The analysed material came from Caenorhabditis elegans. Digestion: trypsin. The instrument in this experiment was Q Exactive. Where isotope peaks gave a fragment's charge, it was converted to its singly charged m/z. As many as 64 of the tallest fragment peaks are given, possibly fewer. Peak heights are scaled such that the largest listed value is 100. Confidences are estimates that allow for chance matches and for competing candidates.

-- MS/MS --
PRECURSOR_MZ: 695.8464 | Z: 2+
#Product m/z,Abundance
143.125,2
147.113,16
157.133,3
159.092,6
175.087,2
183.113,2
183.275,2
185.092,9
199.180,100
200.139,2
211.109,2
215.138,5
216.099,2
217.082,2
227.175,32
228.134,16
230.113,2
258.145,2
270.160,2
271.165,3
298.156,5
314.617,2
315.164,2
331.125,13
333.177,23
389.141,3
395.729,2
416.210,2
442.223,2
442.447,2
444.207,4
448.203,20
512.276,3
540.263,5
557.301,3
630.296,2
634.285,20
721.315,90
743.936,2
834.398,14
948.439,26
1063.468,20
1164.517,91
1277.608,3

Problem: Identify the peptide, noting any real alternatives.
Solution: LLTDNISWDGEK (confidence 99%)

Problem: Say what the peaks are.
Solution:
y1: 147.113
Imm-W: 159.092
a2: 199.180
int(NI-CO): 200.139
int(LT): 215.138
int(TD): 217.082
b2: 227.175
int(NI): 228.134
y2-H2O: 258.145
y3-H2O: 315.164
int(TDN): 331.125
y3: 333.177
int(LTDN): 444.207
y4: 448.203
b5-NH3: 540.263
y11-H2O++: 630.296
y5: 634.285
y6: 721.315
y7: 834.398
y8: 948.439
y9: 1063.468
y10: 1164.517
y11: 1277.608